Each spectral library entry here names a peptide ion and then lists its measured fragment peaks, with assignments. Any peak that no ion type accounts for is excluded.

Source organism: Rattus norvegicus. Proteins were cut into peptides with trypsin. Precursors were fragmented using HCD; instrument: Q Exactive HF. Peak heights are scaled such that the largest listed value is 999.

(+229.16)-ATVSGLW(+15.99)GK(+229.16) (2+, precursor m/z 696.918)
230.171 999 tag ion
273.211 176 a1
301.209 300 b1
376.277 291 y1
402.254 243 b2
433.299 341 y2
501.321 120 b3
588.348 111 b4
635.370 195 y3
645.372 108 b5
758.457 233 b6
805.470 184 y5
892.499 163 y6
1092.616 184 y8
Confidence: highly likely

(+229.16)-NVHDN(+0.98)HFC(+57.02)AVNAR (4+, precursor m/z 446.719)
110.072 999 imm(H)
120.081 692 imm(F)
133.043 190 imm(C(cam))
175.119 361 y1
230.170 178 tag ion
344.214 253 b1
360.200 283 y3
405.702 124 b5(2+)
443.283 266 b2
459.270 265 y4
474.231 524 b6(2+)
530.306 380 y5
547.770 88 b7(2+)
690.337 277 y6
695.375 106 b4
837.409 140 y7
Confidence: almost certain

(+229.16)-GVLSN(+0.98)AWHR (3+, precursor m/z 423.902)
110.072 409 imm(H)
112.087 51 imm(R-NH3)
158.093 53 y1-NH3
159.092 280 imm(W)
175.119 460 y1
203.066 84 internal-SN(+0.98)
230.171 279 tag ion
241.120 129 y3-NH3(2+)
249.632 75 y3(2+)
285.151 77 y4(2+)
287.192 177 b1
295.151 66 y2-NH3
312.179 315 y2
342.664 73 y5(2+)
358.266 296 a2
386.260 999 b2
471.352 76 a3
498.258 434 y3
499.344 434 b3
568.367 63 b4-H2O
569.295 319 y4
586.378 118 b4
684.321 240 y5
701.405 270 b5
771.354 182 y6
Confidence: almost certain

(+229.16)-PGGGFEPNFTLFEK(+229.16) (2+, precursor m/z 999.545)
120.081 84 imm(F)
230.171 999 tag ion
376.276 603 y1
384.245 119 b2
441.264 95 b3
498.290 99 b4
505.319 302 y2
617.366 92 a5
645.358 169 b5
652.390 309 y3
746.406 157 a6
765.474 138 y4
774.400 768 b6
866.524 100 y5
985.504 90 b8
990.539 208 prec-H2O(2+)
991.037 309 prec-NH3(2+)
1132.567 70 b9
1224.682 527 y8
1233.618 99 b10
1346.692 103 b11
1353.742 78 y9
1493.769 101 b12
1622.803 86 b13
1623.802 127 b13 isotope
Confidence: almost certain

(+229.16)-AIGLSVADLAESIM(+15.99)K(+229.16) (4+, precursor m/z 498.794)
102.056 132 imm(E)
230.171 354 tag ion
300.156 271 internal-ADL
301.208 132 b1
318.702 143 y3(2+)
376.276 999 y1
459.314 571 y2-CH4SO
471.313 705 b3
523.312 985 y2
584.399 583 b4
636.395 149 y3
653.420 780 b5-H2O
659.429 203 y4-CH4SO
671.430 827 b5
723.432 269 y4
852.473 165 y5
956.567 228 b8
Confidence: almost certain